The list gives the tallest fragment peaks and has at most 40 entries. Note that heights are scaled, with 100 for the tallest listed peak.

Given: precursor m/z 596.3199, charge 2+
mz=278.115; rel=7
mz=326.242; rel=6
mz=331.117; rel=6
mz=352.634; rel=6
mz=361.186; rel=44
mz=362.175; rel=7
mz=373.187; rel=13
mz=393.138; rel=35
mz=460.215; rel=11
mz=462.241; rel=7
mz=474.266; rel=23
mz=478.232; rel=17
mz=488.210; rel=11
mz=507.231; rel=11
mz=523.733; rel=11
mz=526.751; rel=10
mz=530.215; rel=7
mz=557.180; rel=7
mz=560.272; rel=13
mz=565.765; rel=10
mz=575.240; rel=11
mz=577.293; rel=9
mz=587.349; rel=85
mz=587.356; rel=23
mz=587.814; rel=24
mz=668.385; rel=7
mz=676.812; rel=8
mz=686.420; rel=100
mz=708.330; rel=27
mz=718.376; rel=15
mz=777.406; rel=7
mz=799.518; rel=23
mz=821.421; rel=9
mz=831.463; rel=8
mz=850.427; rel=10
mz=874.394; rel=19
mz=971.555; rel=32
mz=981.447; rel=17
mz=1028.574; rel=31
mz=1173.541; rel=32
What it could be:
#1 YGGDIVLIGER - 0.99
PTMs: none | Formula: C53H86N14O17 | Mass error: -3.6 ppm | Explained intensity: 58% | Cleavages seen: 8 of 10 | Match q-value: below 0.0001 | Source protein: Lipoprotein releasing system transmembrane protein lolE (CCNA_02007, A0A0H3C9A2) | Neutral mass: 1190.625 Da | Peptide ends: one end was not made by the enzyme | Stretches of unproven order: G9-R11
Annotation: 278.115 [b3]; 326.242 [internal-IVL]; 361.186 [y3]; 393.138 [b4]; 474.266 [y4]; 488.210 [b5-H2O]; 587.349 [y5]; 587.814 [parent-NH3 2+]; 686.420 [y6]; 718.376 [b7]; 799.518 [y7]; 831.463 [b8]; 971.555 [y9]; 1028.574 [y10]

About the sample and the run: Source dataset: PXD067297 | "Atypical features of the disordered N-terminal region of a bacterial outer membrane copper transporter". Species: Caulobacter vibrioides NA1000. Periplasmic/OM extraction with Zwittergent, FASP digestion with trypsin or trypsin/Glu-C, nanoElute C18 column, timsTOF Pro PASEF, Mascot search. Recorded for this sample: strain: NA1000; medium: PYE. Digestion enzyme: trypsin. Acquisition instrument: timsTOF Pro.